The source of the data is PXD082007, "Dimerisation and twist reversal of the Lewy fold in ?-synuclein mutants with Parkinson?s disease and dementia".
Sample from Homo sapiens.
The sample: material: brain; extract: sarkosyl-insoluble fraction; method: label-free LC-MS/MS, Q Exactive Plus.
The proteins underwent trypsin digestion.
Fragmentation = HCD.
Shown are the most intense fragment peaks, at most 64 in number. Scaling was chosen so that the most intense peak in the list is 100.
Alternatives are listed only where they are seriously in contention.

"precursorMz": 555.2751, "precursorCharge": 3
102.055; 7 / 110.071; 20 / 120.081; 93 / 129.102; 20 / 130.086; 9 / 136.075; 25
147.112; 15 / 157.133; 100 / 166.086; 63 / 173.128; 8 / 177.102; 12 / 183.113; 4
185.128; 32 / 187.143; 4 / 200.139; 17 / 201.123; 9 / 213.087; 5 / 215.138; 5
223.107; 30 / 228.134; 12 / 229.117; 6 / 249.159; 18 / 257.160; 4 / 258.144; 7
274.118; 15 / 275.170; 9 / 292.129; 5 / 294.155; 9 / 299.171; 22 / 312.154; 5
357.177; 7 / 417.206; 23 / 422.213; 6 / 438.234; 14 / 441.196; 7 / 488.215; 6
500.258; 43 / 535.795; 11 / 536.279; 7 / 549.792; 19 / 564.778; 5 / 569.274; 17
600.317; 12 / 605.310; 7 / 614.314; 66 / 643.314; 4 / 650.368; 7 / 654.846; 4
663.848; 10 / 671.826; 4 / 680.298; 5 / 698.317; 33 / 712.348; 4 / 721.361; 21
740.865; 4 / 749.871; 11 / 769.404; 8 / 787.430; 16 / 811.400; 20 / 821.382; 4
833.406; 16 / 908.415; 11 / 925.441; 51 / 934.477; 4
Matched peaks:
- y_1 +F, 166.086
- y_2 +G, 223.107
- b_3 +VGH, 294.155
- b_6 +SIR, 650.368
- b_7 +H, 787.430
- b_9++ +PD, 500.258
- b_10++ +V, 549.792
- b_11++ +E, 614.314
- b_12++ +V, 663.848
- b_13++ +D, 721.361
- b_14++ +G, 749.871
- b_11-H2O++, 605.310
- b_12-H2O++, 654.846
- b_14-H2O++, 740.865
- a_2, 129.102
- internal SI-CO, 173.128
- internal SI-H2O, 183.113
- internal SI, 201.123
- internal PD, 213.087
- internal VE, 229.117
- internal PDV, 312.154
- internal PDVE, 441.196
- immonium E, 102.055
- immonium H, 110.071
- immonium F, 120.081
Ranking:
1) VGHSIRHPDVEVDGF, 0.99
Mods: none; Formula: C73H110N22O23; Precursor error: -4.8 ppm; Organism: Homo sapiens; Termini: one end was not made by the enzyme